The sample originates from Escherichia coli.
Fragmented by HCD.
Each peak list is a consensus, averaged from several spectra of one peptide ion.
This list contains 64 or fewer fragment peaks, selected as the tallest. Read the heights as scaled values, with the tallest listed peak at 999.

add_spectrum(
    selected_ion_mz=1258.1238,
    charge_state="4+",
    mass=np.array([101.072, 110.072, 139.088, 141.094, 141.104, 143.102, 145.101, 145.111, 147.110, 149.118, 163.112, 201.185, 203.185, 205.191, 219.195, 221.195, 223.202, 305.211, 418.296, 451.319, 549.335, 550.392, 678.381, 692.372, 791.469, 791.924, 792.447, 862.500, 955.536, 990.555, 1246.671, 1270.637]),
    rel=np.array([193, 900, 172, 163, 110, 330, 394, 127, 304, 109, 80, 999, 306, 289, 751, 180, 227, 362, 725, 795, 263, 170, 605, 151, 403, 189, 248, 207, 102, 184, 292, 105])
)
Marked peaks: 451.319 is y1 +K[iTRAQ8plex] | 550.392 is y2 +V | 955.536 is y5 +FEE | 1270.637 is y8 +DAE | 418.296 is b1 +[iTRAQ8plex]-L | 549.335 is b2 +M | 678.381 is b3 +E | 791.469 is b4 +I | 862.500 is b5 +A | 990.555 is b6 +Q | 1246.671 is b8 +QQ | 692.372 is b9 2+ +H | 791.924 is b11 2+ +AQ | 101.072 is Q immonium | 110.072 is H immonium | 305.211 is cleaved tag
Ranked matches:
1. [iTRAQ8plex]-LMEIAQQQHAQQQTAGADASAN[Deamidated]N[Deamidated]AK[iTRAQ8plex]DDDVVDAEFEEVK[iTRAQ8plex] | 0.90
PTMs: an iTRAQ 8-plex tag on the N-terminus, deamidation on N22, deamidation on N23, an iTRAQ 8-plex tag on K25 and an iTRAQ 8-plex tag on K38 | Elemental formula: C191[13C]21H338N57[15N]3O78S | Theoretical neutral mass: 5028.4663 Da | Matched intensity: 54% | Bonds covered: 13 of 37